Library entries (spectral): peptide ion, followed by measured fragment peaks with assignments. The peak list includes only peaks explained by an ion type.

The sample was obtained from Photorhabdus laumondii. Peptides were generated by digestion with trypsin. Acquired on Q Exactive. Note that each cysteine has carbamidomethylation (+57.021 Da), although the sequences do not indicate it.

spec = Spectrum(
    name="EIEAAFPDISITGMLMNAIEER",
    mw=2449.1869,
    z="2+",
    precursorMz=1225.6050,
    mass_to_charge=np.array([175.12, 201.09, 201.12, 213.09, 215.14, 219.11, 225.12, 243.13, 254.11, 272.12, 290.15, 304.16, 314.17, 326.17, 354.17, 360.15, 372.18, 385.21, 413.20, 419.19, 425.20, 433.20, 443.21, 473.24, 486.26, 496.24, 514.25, 546.29, 617.32, 627.34, 633.32, 643.31, 661.32, 731.37, 862.41, 895.45, 895.95, 968.98, 975.49, 1106.53, 1107.55, 1163.55, 1247.59, 1264.60, 1377.69, 1447.69, 1464.72, 1577.81, 1692.84, 1771.88, 1772.87, 1789.88, 1936.96]),
    RelativeIntensity=np.array([48, 81, 16, 52, 60, 15, 56, 72, 19, 82, 16, 62, 55, 58, 93, 25, 76, 46, 49, 51, 143, 64, 121, 25, 79, 118, 259, 40, 47, 21, 54, 27, 105, 77, 95, 55, 66, 57, 91, 33, 18, 165, 13, 270, 93, 15, 308, 117, 61, 24, 42, 1000, 174]),
    label=["y1", "internal-EA", "internal-IS", "internal-PD", "a2", "internal-AF", "b2-H2O", "b2", "internal-EAA-H2O", "internal-EAA", "internal-AAF", "y2", "internal-IEA", "internal-PDI", "b3-H2O", "internal-FPD", "b3", "internal-IEAA", "internal-PDIS", "internal-EAAF", "b4-H2O", "y3", "b4", "internal-FPDI", "a5", "b5-H2O", "b5", "y4", "y5", "internal-PDISIT", "a6", "b6-H2O", "b6", "y6", "y7", "y16 2+", "y16 2+ isotope", "y17 2+", "y8", "y9", "y9 isotope", "y10", "y11-NH3", "y11", "y12", "y13-NH3", "y13", "y14", "y15", "y16-H2O", "y16-NH3", "y16", "y17"]
)
Conf.: near certain

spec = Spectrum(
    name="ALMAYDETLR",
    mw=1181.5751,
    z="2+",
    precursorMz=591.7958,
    mass_to_charge=np.array([86.10, 104.05, 136.08, 157.13, 158.09, 175.09, 175.12, 185.13, 203.09, 207.11, 217.14, 235.11, 245.13, 271.18, 279.10, 288.20, 298.16, 316.17, 346.13, 350.14, 359.21, 366.15, 372.22, 387.21, 389.25, 398.70, 518.29, 633.32, 778.37, 796.38, 867.42, 998.46]),
    RelativeIntensity=np.array([373, 624, 111, 961, 10, 197, 119, 681, 190, 26, 61, 13, 40, 11, 22, 28, 11, 240, 12, 13, 11, 21, 10, 43, 99, 27, 263, 349, 11, 806, 1000, 732]),
    label=["L/I immonium", "M immonium", "Y immonium", "a2", "y1-NH3", "internal-MA-CO", "y1", "b2", "internal-MA", "internal-AY-CO", "internal-LM-CO", "internal-AY", "internal-LM", "y2-NH3", "internal-YD", "y2", "b3-H2O", "b3", "internal-DET", "internal-AYD", "a4", "internal-MAY", "y3-NH3", "b4", "y3", "y6 2+", "y4", "y5", "y6-H2O", "y6", "y7", "y8"]
)
Conf.: near certain

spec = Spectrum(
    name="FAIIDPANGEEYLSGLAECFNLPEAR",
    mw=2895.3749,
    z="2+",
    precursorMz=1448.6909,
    mass_to_charge=np.array([199.18, 219.11, 227.18, 246.16, 283.14, 284.12, 332.20, 340.16, 342.20, 398.17, 413.24, 417.29, 445.28, 469.20, 472.25, 560.31, 585.34, 598.25, 699.38, 728.40, 825.41, 842.44, 846.45, 899.47, 1006.48, 1028.51, 1135.52, 1140.53, 1157.56, 1158.55, 1160.04, 1160.54, 1169.05, 1206.56, 1303.60, 1319.64, 1320.63, 1376.67, 1446.68, 1463.70, 1559.75, 1576.78, 1739.85, 1850.89, 1851.87, 1868.89, 1980.90, 1997.94, 2054.96, 2151.98, 2169.00, 2240.04, 2320.07, 2337.08, 2452.11, 2565.20]),
    RelativeIntensity=np.array([28, 332, 28, 175, 78, 31, 439, 30, 124, 38, 37, 50, 64, 94, 1000, 141, 182, 101, 179, 68, 27, 59, 151, 38, 266, 61, 291, 24, 43, 38, 37, 102, 245, 455, 26, 107, 123, 413, 46, 636, 33, 352, 271, 36, 31, 202, 29, 90, 271, 24, 149, 70, 70, 466, 186, 25]),
    label=["internal-II-CO", "b2", "internal-II", "y2", "internal-PAN", "internal-DPA", "b3", "internal-PANG", "internal-IID", "internal-DPAN", "internal-AIID", "a4", "b4", "internal-PANGE", "y4", "b5", "y5", "internal-PANGEE", "y6", "b7", "b8-NH3", "b8", "y7", "b9", "y8", "b10", "y9", "b11-NH3", "b11", "b11 isotope", "y21-H2O 2+", "y21-NH3 2+", "y21 2+", "y10", "b12-NH3", "y11", "y11 isotope", "y12", "y13-NH3", "y13", "b15-H2O", "y14", "y15", "y16-H2O", "y16-NH3", "y16", "y17-NH3", "y17", "y18", "y19-NH3", "y19", "y20", "y21-NH3", "y21", "y22", "y23"]
)
Conf.: near certain

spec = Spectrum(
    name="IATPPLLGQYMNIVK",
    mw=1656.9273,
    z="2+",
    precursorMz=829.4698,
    mass_to_charge=np.array([129.10, 130.09, 136.08, 147.11, 157.13, 171.11, 173.09, 181.10, 183.15, 185.13, 185.16, 186.09, 199.11, 211.14, 213.16, 246.18, 268.17, 286.18, 308.20, 359.27, 409.25, 421.28, 473.31, 604.36, 638.36, 686.89, 728.41, 737.41, 767.41, 895.47, 952.49, 1065.58, 1178.66, 1275.72, 1372.77]),
    RelativeIntensity=np.array([83, 55, 144, 140, 111, 102, 30, 55, 59, 275, 21, 22, 76, 75, 24, 111, 34, 64, 64, 22, 24, 69, 32, 22, 139, 1000, 39, 23, 45, 25, 229, 110, 48, 233, 137]),
    label=["y1-H2O", "y1-NH3", "Y immonium", "y1", "a2", "internal-LG", "internal-AT", "internal-TP-H2O", "internal-PL-CO", "b2", "internal-IV-CO", "internal-GQ", "internal-TP", "internal-PL", "internal-IV", "y2", "b3-H2O", "b3", "internal-PPL", "y3", "internal-TPPL", "internal-PPLL", "y4", "y5", "y11 2+", "y12 2+", "y13-H2O 2+", "y13 2+", "y6", "y7", "y8", "y9", "y10", "y11", "y12"]
)
Conf.: near certain

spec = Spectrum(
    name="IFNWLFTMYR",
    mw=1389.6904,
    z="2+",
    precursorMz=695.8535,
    mass_to_charge=np.array([104.05, 120.08, 136.08, 159.09, 175.12, 233.17, 261.16, 262.12, 273.13, 301.13, 321.16, 338.18, 375.20, 414.21, 448.20, 469.22, 533.29, 544.26, 561.28, 570.27, 657.33, 687.34, 700.32, 717.34, 830.42, 1016.50, 1113.52, 1130.55, 1260.58, 1277.61]),
    RelativeIntensity=np.array([138, 809, 101, 152, 248, 788, 442, 202, 246, 147, 70, 76, 340, 120, 95, 84, 78, 45, 73, 304, 22, 42, 42, 1000, 937, 534, 90, 828, 72, 180]),
    label=["M immonium", "F immonium", "Y immonium", "W immonium", "y1", "a2", "b2", "internal-FN", "internal-NW-CO", "internal-NW", "y2-NH3", "y2", "b3", "internal-NWL", "internal-FNW", "y3", "a4", "b4-NH3", "b4", "y4", "b5-NH3", "p-NH3 2+", "y5-NH3", "y5", "y6", "y7", "y8-NH3", "y8", "y9-NH3", "y9"]
)
Conf.: near certain